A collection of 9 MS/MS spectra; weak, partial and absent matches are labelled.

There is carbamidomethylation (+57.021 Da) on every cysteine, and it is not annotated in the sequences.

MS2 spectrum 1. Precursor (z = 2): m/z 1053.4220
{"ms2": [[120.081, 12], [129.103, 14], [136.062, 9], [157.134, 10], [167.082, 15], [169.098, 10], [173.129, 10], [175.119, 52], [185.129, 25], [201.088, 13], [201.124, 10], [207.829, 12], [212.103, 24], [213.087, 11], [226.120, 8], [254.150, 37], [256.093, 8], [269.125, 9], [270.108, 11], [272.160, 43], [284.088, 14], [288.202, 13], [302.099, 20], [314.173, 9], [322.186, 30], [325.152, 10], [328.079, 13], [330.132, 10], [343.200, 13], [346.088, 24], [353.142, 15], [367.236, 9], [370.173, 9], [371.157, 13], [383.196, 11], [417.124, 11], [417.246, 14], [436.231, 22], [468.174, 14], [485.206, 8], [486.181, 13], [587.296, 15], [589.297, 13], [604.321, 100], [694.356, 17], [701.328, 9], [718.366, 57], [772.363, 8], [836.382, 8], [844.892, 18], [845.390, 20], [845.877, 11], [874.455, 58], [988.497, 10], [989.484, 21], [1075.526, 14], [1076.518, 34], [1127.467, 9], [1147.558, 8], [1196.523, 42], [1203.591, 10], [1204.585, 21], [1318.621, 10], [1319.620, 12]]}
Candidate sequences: unknown

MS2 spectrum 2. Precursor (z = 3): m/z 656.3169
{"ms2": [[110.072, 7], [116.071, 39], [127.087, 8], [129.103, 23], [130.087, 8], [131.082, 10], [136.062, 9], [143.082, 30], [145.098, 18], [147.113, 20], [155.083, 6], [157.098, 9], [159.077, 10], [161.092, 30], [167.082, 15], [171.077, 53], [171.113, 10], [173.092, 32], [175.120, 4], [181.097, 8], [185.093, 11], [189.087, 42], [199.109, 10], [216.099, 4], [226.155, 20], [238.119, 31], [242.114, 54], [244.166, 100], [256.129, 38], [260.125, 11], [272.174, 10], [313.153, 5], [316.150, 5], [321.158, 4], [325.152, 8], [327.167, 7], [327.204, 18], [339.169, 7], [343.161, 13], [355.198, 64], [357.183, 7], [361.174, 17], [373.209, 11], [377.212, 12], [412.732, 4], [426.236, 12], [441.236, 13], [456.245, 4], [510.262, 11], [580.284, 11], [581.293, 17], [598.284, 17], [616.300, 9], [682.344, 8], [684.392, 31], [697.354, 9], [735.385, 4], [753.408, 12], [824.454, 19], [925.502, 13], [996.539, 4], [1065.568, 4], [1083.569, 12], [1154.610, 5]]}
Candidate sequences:
* STATPSAVASATAS[Phospho]PTLEPK, probability 99%
Mods: phosphorylation on S14; Calculated mass: 1965.9296 Da; Stretches of unproven order: S1-T2, P5-A7, V8-S14, P15-L17
Peak labels: {"129.103": "y1-H2O+", "130.087": "y1-NH3+", "131.082": "internal SA-CO", "145.098": "internal TA-CO", "147.113": "y1+", "155.083": "internal TA-H2O", "157.098": "internal PS-CO", "159.077": "internal SA", "161.092": "a2+", "167.082": "internal PS-H2O", "171.077": "b2-H2O+", "171.113": "internal AV", "173.092": "internal TA", "181.097": "internal TP-H2O", "185.093": "internal PS", "189.087": "b2+", "199.109": "internal TP", "226.155": "y2-H2O+", "238.119": "internal PSA-H2O", "242.114": "b3-H2O+", "244.166": "y2+", "256.129": "internal PSA", "260.125": "b3+", "343.161": "b4-H2O+", "355.198": "y3-H2O+", "361.174": "b4+", "373.209": "y3+", "377.212": "y7-H3PO4++", "412.732": "y8-H3PO4++", "426.236": "internal PSAVA", "441.236": "internal PTLE", "598.284": "b7-H2O+", "616.300": "b7+", "684.392": "y6+", "697.354": "b8-H2O+", "753.408": "y7-H3PO4+", "824.454": "y8-H3PO4+", "925.502": "y9-H3PO4+", "996.539": "y10-H3PO4+", "1083.569": "y11-H3PO4+", "1154.610": "y12-H3PO4+"}

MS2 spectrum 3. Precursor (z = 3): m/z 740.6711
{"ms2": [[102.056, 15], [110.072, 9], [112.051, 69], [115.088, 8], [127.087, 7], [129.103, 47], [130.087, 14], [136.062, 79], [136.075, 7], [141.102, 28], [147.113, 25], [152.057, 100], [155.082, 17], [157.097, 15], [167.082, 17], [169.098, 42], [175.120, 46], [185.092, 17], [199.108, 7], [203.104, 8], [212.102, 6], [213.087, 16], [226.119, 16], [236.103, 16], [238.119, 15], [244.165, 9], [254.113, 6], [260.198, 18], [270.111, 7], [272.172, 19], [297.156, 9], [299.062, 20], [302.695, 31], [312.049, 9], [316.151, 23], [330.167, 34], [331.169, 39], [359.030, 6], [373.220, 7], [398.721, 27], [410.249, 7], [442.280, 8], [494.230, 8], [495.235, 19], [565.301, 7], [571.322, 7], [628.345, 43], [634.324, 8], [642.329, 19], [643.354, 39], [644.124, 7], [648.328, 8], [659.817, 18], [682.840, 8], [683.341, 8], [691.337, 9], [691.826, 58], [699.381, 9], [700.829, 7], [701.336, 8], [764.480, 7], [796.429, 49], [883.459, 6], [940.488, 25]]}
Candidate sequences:
* TTNPAQAS[Phospho]SDNLGSPAGPTPTR, probability 40%
* TTNPAQASS[Phospho]DNLGSPAGPTPTR, probability 30%
* TT[Phospho]NPAQASSDNLGSPAGPTPTR, probability 15%
* T[Phospho]TNPAQASSDNLGSPAGPTPTR, probability 5%
Peak labels under the best match: {"175.120": "y1+", "185.092": "b2-H2O+", "203.104": "b2+", "373.220": "y3+", "398.721": "y8++", "571.322": "y5+", "628.345": "y6+", "699.381": "y7+", "796.429": "y8+", "883.459": "y9+", "940.488": "y10+"}

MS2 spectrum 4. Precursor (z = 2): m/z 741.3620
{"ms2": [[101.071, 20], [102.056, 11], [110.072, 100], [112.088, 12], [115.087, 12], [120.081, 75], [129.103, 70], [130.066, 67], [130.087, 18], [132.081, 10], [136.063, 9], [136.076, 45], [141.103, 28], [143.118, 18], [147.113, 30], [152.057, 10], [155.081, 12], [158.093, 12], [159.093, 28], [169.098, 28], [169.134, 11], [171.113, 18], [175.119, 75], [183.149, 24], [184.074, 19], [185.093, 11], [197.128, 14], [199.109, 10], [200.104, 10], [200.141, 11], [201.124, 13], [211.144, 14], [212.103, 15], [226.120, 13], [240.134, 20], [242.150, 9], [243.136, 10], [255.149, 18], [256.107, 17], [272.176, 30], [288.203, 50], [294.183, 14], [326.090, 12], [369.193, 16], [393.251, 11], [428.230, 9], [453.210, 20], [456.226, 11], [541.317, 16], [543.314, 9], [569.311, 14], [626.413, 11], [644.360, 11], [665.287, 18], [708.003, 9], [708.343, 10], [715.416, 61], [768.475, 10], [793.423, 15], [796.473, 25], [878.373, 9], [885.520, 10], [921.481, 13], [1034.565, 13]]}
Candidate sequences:
* S[Phospho]WLEGLPGGPFLK with an M+1 precursor, probability 80%
Peak labels: {"102.056": "Imm-E", "120.081": "Imm-F", "129.103": "y1-H2O+", "130.087": "y1-NH3+", "147.113": "y1+", "159.093": "Imm-W", "256.107": "b2-H3PO4+", "326.090": "a2+", "369.193": "b3-H3PO4+", "715.416": "y7+", "885.520": "y9+"}

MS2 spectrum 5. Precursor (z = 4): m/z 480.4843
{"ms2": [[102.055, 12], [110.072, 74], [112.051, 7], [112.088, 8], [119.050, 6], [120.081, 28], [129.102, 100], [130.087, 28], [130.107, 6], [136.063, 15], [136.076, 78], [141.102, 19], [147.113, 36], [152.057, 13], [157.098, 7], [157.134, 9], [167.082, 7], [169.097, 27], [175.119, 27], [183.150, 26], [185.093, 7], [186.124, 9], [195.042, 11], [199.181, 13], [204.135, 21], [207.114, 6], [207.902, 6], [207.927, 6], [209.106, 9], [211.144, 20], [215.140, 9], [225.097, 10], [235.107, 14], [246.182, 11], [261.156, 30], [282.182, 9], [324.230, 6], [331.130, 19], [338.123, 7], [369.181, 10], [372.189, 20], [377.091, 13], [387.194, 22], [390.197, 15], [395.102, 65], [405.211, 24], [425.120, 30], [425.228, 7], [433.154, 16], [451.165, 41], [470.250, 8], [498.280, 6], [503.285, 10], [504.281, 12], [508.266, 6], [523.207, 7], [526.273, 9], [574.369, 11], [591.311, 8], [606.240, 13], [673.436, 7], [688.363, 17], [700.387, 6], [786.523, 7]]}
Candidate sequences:
* RT[Phospho]GGATPSHASKPSVGGSGK, probability 85%
Mods: phosphorylation on T2; Calculated mass: 1917.9058 Da; Stretches of unproven order: R1-T2, G3-A5, T6-K12, G16-S18
Peak labels: {"110.072": "Imm-H", "112.088": "Imm-R-NH3", "129.102": "y1-H2O+", "130.087": "y1-NH3+", "130.107": "y1-H2O+ 13C", "147.113": "y1+", "186.124": "y2-H2O+", "204.135": "y2+", "338.123": "b2+", "405.211": "y5+", "425.228": "b5-H3PO4+", "504.281": "y6+", "523.207": "b5+", "526.273": "b6-H3PO4+", "591.311": "y7+", "606.240": "b6-H2O+", "688.363": "y8+"}

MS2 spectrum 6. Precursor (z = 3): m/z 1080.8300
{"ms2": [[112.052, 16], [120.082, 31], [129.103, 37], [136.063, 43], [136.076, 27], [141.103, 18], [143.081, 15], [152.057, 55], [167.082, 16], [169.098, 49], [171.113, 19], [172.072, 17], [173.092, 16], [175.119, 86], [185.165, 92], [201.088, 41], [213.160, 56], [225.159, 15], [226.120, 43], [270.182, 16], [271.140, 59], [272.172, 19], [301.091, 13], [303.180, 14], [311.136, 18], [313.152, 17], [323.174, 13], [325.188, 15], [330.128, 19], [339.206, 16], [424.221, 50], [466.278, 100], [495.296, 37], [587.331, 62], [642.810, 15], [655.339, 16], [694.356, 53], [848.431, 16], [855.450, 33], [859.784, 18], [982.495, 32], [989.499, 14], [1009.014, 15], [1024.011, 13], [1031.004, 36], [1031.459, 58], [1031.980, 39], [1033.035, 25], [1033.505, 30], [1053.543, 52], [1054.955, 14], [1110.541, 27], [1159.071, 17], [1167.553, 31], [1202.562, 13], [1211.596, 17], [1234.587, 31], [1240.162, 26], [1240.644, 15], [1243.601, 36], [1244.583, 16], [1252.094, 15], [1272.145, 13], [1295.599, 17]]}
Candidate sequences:
* LGVNGVTS[Phospho]PNGSNSNLRPSSS[Phospho]PTGPNGVQAGR with an M+2 precursor, probability 35%
* LGVNGVT[Phospho]SPNGSNSNLRPSSS[Phospho]PTGPNGVQAGR with an M+2 precursor, probability 10%
* LGVNGVTSPNGS[Phospho]NSNLRPSSS[Phospho]PTGPNGVQAGR with an M+2 precursor, probability 5%
* LGVNGVTS[Phospho]PNGSNSNLRPS[Phospho]SSPTGPNGVQAGR with an M+2 precursor, probability 5%
Peak labels under the best match: {"171.113": "b2+", "175.119": "y1+", "270.182": "b3+", "303.180": "y3+", "424.221": "b5-NH3+", "587.331": "y6+", "855.450": "y9+", "989.499": "y20-H3PO4++", "1033.035": "y21-H3PO4++", "1053.543": "y11+", "1167.553": "y23++", "1202.562": "y12-H2O+"}

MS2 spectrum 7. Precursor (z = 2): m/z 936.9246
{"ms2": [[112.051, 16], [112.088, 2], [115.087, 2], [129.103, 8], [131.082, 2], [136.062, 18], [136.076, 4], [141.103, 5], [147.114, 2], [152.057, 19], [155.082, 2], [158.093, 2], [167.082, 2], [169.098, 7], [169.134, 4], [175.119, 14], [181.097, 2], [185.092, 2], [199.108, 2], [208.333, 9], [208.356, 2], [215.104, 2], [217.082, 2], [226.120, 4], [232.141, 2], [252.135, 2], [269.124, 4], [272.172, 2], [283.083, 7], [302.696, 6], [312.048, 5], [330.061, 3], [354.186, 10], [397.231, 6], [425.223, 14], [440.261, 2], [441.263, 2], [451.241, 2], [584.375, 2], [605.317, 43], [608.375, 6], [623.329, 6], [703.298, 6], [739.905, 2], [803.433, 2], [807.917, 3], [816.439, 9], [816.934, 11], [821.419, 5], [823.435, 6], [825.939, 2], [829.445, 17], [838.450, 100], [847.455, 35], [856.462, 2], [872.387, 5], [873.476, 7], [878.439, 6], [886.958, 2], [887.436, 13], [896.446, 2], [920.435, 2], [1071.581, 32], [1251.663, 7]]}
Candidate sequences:
* AGS[Phospho]RAPT[Phospho]PTPTQTLTGR with an M+1 precursor, probability 75%
Peak labels: {"112.088": "Imm-R-NH3", "158.093": "y1-NH3+", "175.119": "y1+", "232.141": "y2+", "354.186": "b4-H3PO4+", "425.223": "b5-H3PO4+", "703.298": "b7-H3PO4+", "739.905": "y14-H3PO4++", "856.462": "y8-NH3+", "872.387": "y15++", "873.476": "y8+", "887.436": "precursor-H3PO4++", "1071.581": "y10+", "1251.663": "y12-H3PO4+"}

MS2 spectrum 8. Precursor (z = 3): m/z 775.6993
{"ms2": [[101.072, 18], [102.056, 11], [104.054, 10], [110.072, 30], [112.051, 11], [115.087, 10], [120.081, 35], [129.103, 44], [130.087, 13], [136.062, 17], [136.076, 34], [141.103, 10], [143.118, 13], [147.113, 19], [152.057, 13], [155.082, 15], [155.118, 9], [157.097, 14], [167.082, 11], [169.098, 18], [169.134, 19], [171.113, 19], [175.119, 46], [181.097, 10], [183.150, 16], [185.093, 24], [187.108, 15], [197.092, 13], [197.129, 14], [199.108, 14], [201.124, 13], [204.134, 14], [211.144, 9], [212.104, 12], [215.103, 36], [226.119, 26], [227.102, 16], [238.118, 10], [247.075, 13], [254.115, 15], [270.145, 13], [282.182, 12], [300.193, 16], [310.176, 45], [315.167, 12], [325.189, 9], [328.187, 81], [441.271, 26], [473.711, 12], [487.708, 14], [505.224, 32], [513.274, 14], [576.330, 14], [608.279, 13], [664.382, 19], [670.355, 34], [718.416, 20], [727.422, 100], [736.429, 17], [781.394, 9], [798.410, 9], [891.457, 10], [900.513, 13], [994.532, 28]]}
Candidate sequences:
* QQS[Phospho]EQRDHLQPVQPTPAER with an M+1 precursor, probability 50%
Peak labels: {"101.072": "a1+", "102.056": "Imm-E", "110.072": "Imm-H", "175.119": "y1+", "670.355": "y6+", "781.394": "y7-NH3+", "798.410": "y7+", "994.532": "y9+"}

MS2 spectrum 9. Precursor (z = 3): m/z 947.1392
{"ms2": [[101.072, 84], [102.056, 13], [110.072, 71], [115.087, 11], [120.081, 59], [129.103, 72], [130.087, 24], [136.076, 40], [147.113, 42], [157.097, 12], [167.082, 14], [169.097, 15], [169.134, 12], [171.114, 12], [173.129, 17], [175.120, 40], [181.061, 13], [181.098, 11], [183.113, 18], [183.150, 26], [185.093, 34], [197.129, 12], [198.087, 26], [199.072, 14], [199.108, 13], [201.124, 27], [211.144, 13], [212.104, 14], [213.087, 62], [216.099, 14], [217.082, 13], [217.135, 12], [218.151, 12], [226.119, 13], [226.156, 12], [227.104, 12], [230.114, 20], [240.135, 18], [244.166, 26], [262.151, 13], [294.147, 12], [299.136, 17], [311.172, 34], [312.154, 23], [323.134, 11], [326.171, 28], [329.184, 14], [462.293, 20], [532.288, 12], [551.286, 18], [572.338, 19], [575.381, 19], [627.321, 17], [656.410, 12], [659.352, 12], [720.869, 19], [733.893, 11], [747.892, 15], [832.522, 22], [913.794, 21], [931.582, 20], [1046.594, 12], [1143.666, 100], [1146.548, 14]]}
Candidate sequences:
* LSQPSSS[Phospho]PSSLDTQSIPDVGSILTTLK with an M+1 precursor, probability 40%
* LSQPSSSPSSLDTQS[Phospho]IPDVGSILTTLK with an M+1 precursor, probability 10%
* LSQPSS[Phospho]SPSSLDTQSIPDVGSILTTLK with an M+1 precursor, probability 10%
* LSQPSSSPSSLDT[Phospho]QSIPDVGSILTTLK with an M+1 precursor, probability 5%
Peak labels under the best match: {"101.072": "Imm-Q", "129.103": "y1-H2O+", "130.087": "y1-NH3+", "147.113": "y1+", "173.129": "a2+", "183.113": "b2-H2O+", "201.124": "b2+", "311.172": "b3-H2O+", "312.154": "b3-NH3+", "326.171": "internal IPD", "329.184": "b3+", "462.293": "y4+", "572.338": "y11++", "575.381": "y5+", "832.522": "y8+", "931.582": "y9+", "1046.594": "y10+", "1143.666": "y11+"}

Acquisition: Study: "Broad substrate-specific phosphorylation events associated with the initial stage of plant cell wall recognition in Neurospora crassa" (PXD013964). Species: Neurospora crassa. The digestion used trypsin. The instrument was Q Exactive.